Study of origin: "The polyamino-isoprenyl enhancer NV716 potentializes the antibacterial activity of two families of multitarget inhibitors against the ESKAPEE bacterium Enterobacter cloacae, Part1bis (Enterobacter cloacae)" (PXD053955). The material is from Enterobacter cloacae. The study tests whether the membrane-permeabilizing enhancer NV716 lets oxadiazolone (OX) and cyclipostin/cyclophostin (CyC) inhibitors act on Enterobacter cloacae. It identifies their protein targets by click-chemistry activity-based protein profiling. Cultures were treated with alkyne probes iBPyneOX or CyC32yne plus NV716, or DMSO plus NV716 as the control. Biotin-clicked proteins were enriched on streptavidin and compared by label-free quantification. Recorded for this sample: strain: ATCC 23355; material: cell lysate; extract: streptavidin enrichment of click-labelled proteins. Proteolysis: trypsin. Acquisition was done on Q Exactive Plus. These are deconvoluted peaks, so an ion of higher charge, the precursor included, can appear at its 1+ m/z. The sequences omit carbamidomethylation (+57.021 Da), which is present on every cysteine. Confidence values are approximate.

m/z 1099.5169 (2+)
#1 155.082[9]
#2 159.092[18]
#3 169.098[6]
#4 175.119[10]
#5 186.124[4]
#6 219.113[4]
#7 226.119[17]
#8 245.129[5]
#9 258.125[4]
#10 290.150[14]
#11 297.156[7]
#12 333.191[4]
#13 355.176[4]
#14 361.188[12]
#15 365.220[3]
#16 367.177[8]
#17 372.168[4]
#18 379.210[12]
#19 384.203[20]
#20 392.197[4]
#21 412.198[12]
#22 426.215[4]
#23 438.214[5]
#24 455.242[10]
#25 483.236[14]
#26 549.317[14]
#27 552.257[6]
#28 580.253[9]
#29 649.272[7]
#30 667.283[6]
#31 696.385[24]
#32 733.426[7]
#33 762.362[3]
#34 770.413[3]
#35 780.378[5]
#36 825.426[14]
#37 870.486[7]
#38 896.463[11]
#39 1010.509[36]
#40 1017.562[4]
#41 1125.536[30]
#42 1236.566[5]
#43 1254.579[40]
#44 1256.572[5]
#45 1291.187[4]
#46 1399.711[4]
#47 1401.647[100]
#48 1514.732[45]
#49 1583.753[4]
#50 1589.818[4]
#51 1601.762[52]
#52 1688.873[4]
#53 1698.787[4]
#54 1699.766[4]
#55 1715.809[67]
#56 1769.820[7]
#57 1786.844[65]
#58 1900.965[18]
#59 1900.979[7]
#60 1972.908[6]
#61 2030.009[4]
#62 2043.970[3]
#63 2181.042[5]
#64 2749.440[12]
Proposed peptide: GPAWANSLFEDNAEFGLGFR (prob. 99%)
Elemental formula: C101H140N26O30; Theoretical neutral mass: 2197.0229 Da; Precursor mass error: -1.6 ppm; Explained intensity: 79%; Neutral mass: 2197.019 Da
Peak assignments:
155.082: b2
159.092: immonium W
169.098: PA internal
175.119: y1
226.119: b3
258.125: AW internal
355.176: PAW internal
372.168: WAN internal
379.210: y3
384.203: a4
412.198: b4
426.215: PAWA internal
455.242: a5
483.236: b5
549.317: y5
580.253: b6-NH3
667.283: b7-NH3
696.385: y6
825.426: y7
896.463: y8
1010.509: y9
1125.536: y10
1236.566: y11-H2O
1254.579: y11
1401.647: y12
1514.732: y13
1583.753: y14-H2O
1601.762: y14
1698.787: y15-NH3
1715.809: y15
1769.820: y16-NH3
1786.844: y16
1972.908: y17
2043.970: y18